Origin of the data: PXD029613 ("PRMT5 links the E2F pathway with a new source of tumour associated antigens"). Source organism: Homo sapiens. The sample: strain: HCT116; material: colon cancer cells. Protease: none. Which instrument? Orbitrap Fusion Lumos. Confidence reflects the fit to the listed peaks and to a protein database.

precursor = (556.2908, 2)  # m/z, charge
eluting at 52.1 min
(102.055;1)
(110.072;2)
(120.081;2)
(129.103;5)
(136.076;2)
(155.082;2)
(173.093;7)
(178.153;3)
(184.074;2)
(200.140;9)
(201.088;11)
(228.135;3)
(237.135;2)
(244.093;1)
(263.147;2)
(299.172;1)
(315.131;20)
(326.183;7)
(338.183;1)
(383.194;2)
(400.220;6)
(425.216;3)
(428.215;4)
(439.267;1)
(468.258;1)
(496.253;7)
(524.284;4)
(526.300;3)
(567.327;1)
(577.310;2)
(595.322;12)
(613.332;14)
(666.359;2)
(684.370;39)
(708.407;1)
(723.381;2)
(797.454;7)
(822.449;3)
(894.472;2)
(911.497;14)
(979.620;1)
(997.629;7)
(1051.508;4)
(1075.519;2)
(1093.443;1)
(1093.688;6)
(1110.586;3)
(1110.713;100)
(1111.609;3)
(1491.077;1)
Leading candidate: AENIASSLHVA
Confidence: 0.99
Modifications: none
Precursor mass error: +0.1 ppm
Matched intensity: 50%
Cleavages seen: 7 of 10
Species: Homo sapiens
Residues whose order the peaks leave open: A1-E2, H9-A11
Matched peaks: [(102.055, "imm E"), (110.072, "imm H"), (173.093, "a2"), (200.140, "internal-NI-CO"), (201.088, "b2"), (228.135, "internal-NI"), (237.135, "internal-HV"), (244.093, "internal-EN"), (299.172, "internal-NIA"), (315.131, "b3"), (326.183, "y3"), (338.183, "internal-SLH"), (400.220, "a4"), (425.216, "internal-SSLH"), (428.215, "b4"), (439.267, "y4"), (526.300, "y5"), (595.322, "y6-H2O"), (613.332, "y6"), (666.359, "y7-H2O"), (684.370, "y7"), (797.454, "y8"), (894.472, "y9-NH3"), (911.497, "y9")]